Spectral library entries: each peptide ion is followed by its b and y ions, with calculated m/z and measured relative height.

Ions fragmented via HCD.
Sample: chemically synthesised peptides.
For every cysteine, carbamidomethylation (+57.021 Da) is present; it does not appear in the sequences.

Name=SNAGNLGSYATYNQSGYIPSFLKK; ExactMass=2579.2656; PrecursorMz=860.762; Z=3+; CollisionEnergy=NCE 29
* 147.113:5 y1
* 202.082:54 b2
* 273.119:18 b3
* 275.208:9 y2
* 330.141:6 b4
* 360.226:2 y6²⁺
* 388.292:7 y3
* 444.184:8 b5
* 535.360:3 y4
* 557.268:12 b6
* 622.392:2 y5
* 691.377:3 y12²⁺
* 719.445:100 y6
* 772.909:5 y13²⁺
* 823.433:8 y14²⁺
* 832.529:14 y7
* 858.951:8 y15²⁺
* 864.385:2 b9
* 935.422:3 b10
* 940.483:6 y16²⁺
* 983.999:7 y17²⁺
* 995.592:5 y8
* 1012.510:27 y18²⁺
* 1052.614:19 y9
* 1069.052:12 y19²⁺
* 1126.073:3 y20²⁺
* 1139.646:24 y10
* 1154.584:10 y21²⁺
* 1190.103:8 y22²⁺
* 1267.704:6 y11
* 1381.747:11 y12
* 1544.811:5 y13
* 1645.858:7 y14
* 1716.896:3 y15

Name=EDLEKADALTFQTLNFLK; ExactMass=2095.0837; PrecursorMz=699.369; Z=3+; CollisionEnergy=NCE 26
* 147.113:16 y1
* 245.077:8 b2
* 260.197:11 y2
* 261.158:1 y4²⁺
* 358.161:4 b3
* 368.224:2 y6²⁺
* 407.265:12 y3
* 432.253:8 y7²⁺
* 436.703:3 b8²⁺
* 487.203:4 b4
* 493.245:5 b9²⁺
* 505.787:18 y8²⁺
* 521.308:27 y4
* 543.769:16 b10²⁺
* 556.311:8 y9²⁺
* 612.853:1 y10²⁺
* 615.298:3 b5
* 617.304:5 b11²⁺
* 634.392:33 y5
* 686.336:4 b6
* 731.857:12 b13²⁺
* 735.440:100 y6
* 741.404:2 y13²⁺
* 788.399:1 b14²⁺
* 801.362:5 b7
* 805.451:2 y14²⁺
* 845.420:1 b15²⁺
* 863.499:79 y7
* 869.972:2 y15²⁺
* 872.400:30 b8
* 918.954:7 b16²⁺
* 926.514:5 y16²⁺
* 984.028:1 y17²⁺
* 985.484:36 b9
* 1010.567:48 y8
* 1086.531:30 b10
* 1111.615:25 y9
* 1224.699:1 y10
* 1233.600:6 b11
* 1361.658:1 b12
* 1462.706:1 b13

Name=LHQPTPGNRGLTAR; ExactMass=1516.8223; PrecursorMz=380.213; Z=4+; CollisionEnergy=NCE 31
* 175.119:11 y1
* 246.156:1 y2
* 251.150:16 b2
* 289.158:3 b5²⁺
* 314.514:4 y9³⁺
* 347.204:1 y3
* 348.197:1 y10³⁺
* 379.209:18 b3
* 394.230:2 y7²⁺
* 422.741:15 y8²⁺
* 468.920:2 y13³⁺
* 471.267:100 y9²⁺
* 517.309:5 y5
* 521.791:1 y10²⁺
* 570.318:1 y11²⁺

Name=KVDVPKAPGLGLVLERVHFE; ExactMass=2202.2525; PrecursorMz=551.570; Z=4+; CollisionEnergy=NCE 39
* 148.060:51 y1
* 228.171:8 b2
* 295.129:81 y2
* 343.198:24 b3
* 369.729:15 b7²⁺
* 432.188:38 y3
* 442.266:76 b4
* 446.766:3 b9²⁺
* 465.246:11 y7²⁺
* 489.277:69 y13³⁺
* 514.780:17 y8²⁺
* 531.256:7 y4
* 531.819:6 b11²⁺
* 539.319:25 b5
* 558.342:8 b16³⁺
* 571.322:7 y9²⁺
* 588.005:14 y16³⁺
* 591.365:3 b17³⁺
* 599.833:36 y10²⁺
* 656.375:20 y11²⁺
* 667.414:14 b6
* 684.885:63 y12²⁺
* 687.357:30 y5
* 733.412:100 y13²⁺
* 738.451:20 b7
* 768.930:29 y14²⁺
* 816.400:52 y6
* 832.978:9 y15²⁺
* 837.009:6 b16²⁺
* 881.504:13 y16²⁺
* 886.543:11 b17²⁺
* 929.484:93 y7
* 1028.552:76 y8
* 1141.636:16 y9
* 1198.658:37 y10
* 1311.742:3 y11
* 1368.763:9 y12

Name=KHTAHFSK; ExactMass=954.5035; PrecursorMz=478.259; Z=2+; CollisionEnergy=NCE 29
* 147.113:16 y1
* 234.145:19 y2
* 266.161:14 b2
* 405.206:28 b7²⁺
* 414.212:100 y7²⁺
* 589.309:20 y5
* 690.357:45 y6
* 809.405:18 b7
* 827.416:46 y7

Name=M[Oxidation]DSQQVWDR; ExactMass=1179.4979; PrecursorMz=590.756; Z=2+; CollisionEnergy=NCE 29
* 175.119:30 y1
* 263.070:63 b2
* 290.146:35 y2
* 350.102:15 b3
* 416.209:2 y6²⁺
* 459.725:1 y7²⁺
* 476.225:100 y3
* 478.160:9 b4
* 575.294:59 y4
* 606.219:11 b5
* 703.352:54 y5
* 705.287:8 b6
* 831.411:39 y6
* 891.367:1 b7
* 918.443:63 y7
* 1033.470:24 y8

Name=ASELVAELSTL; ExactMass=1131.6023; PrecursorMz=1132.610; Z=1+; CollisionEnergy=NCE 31
* 288.119:51 b3
* 401.203:100 b4
* 500.271:64 b5
* 571.309:34 b6
* 700.351:52 b7

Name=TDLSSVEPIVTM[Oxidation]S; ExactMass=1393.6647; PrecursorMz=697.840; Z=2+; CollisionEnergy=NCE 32
* 217.082:61 b2
* 253.085:66 y2
* 330.166:25 b3
* 354.133:100 y3
* 417.198:17 b4
* 453.201:26 y4
* 603.298:10 b6
* 663.338:71 y6
* 732.341:17 b7
* 792.381:9 y7
* 829.394:5 b8
* 942.478:10 b9
* 1041.546:4 b10

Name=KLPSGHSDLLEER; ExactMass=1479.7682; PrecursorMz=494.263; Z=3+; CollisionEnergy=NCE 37
* 175.119:39 y1
* 242.150:1 b5²⁺
* 242.186:13 b2
* 304.162:65 y2
* 310.679:2 b6²⁺
* 411.709:4 b8²⁺
* 433.204:21 y3
* 483.293:1 b5
* 499.749:35 y8²⁺
* 528.259:18 y9²⁺
* 546.288:30 y4
* 571.775:33 y10²⁺
* 620.302:44 y11²⁺
* 659.372:58 y5
* 676.844:3 y12²⁺
* 774.399:38 y6
* 822.410:1 b8
* 861.431:100 y7
* 935.495:1 b9
* 998.490:11 y8
* 1055.512:17 y9
* 1142.544:25 y10
* 1239.596:2 y11

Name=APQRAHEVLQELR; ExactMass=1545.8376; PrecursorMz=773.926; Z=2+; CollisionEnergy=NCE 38
* 169.097:15 b2
* 175.119:93 y1
* 288.203:100 y2
* 331.180:5 b6²⁺
* 395.701:44 b7²⁺
* 417.246:8 y3
* 445.236:28 b8²⁺
* 453.257:22 b4
* 501.778:17 b9²⁺
* 524.294:4 b5
* 545.304:15 y4
* 565.807:17 b10²⁺
* 630.328:18 b11²⁺
* 658.388:16 y5
* 661.353:19 b6
* 738.408:8 y12²⁺
* 757.457:36 y6
* 790.395:41 b7
* 886.499:25 y7
* 889.464:23 b8
* 1002.548:19 b9
* 1023.558:38 y8
* 1094.595:48 y9
* 1130.607:16 b10
* 1259.649:36 b11
* 1372.733:6 b12

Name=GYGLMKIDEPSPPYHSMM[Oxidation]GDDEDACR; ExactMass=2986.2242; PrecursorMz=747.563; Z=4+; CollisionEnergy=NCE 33
* 175.119:14 y1
* 221.092:32 b2
* 278.114:31 b3
* 335.150:5 y2
* 391.198:9 b4
* 406.187:41 y3
* 521.214:25 y4
* 522.238:10 b5
* 542.687:4 y9²⁺
* 599.561:18 y15³⁺
* 650.256:22 y5
* 720.253:14 y12²⁺
* 763.417:8 b7
* 765.283:25 y6
* 850.311:30 y14²⁺
* 878.444:17 b8
* 898.837:100 y15²⁺
* 923.054:6 y24³⁺
* 937.332:20 y8
* 990.880:11 y17²⁺
* 1007.487:46 b9
* 1084.367:8 y9
* 1112.914:6 y19²⁺
* 1191.571:9 b11
* 1302.439:12 y11

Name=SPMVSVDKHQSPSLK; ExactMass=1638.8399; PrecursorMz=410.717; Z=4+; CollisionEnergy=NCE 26
* 147.113:22 y1
* 185.092:22 b2
* 222.644:16 y4²⁺
* 260.197:7 y2
* 266.160:4 y5²⁺
* 308.847:5 y8³⁺
* 316.133:10 b3
* 327.832:2 b9³⁺
* 330.190:2 y6²⁺
* 347.189:4 y9³⁺
* 347.229:8 y3
* 370.518:24 b10³⁺
* 380.212:6 y10³⁺
* 398.719:21 y7²⁺
* 399.529:6 b11³⁺
* 409.223:8 y11³⁺
* 415.201:20 b4
* 442.245:10 y12³⁺
* 444.282:55 y4
* 460.891:1 b13³⁺
* 462.767:23 y8²⁺
* 485.926:19 y13³⁺
* 491.245:4 b9²⁺
* 502.233:7 b5
* 518.277:68 y14³⁺
* 520.280:61 y9²⁺
* 531.314:19 y5
* 555.274:8 b10²⁺
* 569.814:20 y10²⁺
* 613.330:100 y11²⁺
* 647.316:6 b12²⁺
* 659.372:11 y6
* 662.865:48 y12²⁺
* 690.832:4 b13²⁺
* 728.385:15 y13²⁺
* 796.431:14 y7
* 924.526:1 y8

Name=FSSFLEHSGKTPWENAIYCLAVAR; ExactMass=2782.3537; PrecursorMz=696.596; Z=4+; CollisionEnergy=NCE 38
* 175.119:40 y1
* 235.108:31 b2
* 246.156:20 y2
* 322.140:9 b3
* 345.224:29 y3
* 416.262:93 y4
* 426.723:4 y7²⁺
* 468.217:1 b8²⁺
* 469.208:2 b4
* 529.346:72 y5
* 582.292:2 b5
* 583.274:2 b15³⁺
* 611.299:2 b11²⁺
* 689.376:72 y6
* 711.335:4 b6
* 817.386:4 b14²⁺
* 821.414:3 y21³⁺
* 848.394:8 b7
* 850.425:2 y22³⁺
* 852.440:100 y7
* 874.407:4 b15²⁺
* 909.926:10 b16²⁺
* 935.426:5 b8
* 965.524:18 y8
* 1036.561:7 y9
* 1120.542:3 b10
* 1150.604:6 y10
* 1221.590:4 b11
* 1279.646:3 y11
* 1465.726:2 y12
* 1562.778:2 y13

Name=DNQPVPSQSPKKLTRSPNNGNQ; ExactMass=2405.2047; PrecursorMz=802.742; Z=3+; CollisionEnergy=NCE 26
* 147.076:7 y1
* 230.077:12 b2
* 358.136:16 b3
* 455.188:3 b4
* 554.257:3 b5
* 614.823:1 y11²⁺
* 643.279:1 y6
* 730.311:1 y7
* 770.913:2 y14²⁺
* 878.458:1 y16²⁺
* 926.985:68 y17²⁺
* 976.519:6 y18²⁺
* 1025.045:100 y19²⁺
* 1130.575:2 b21²⁺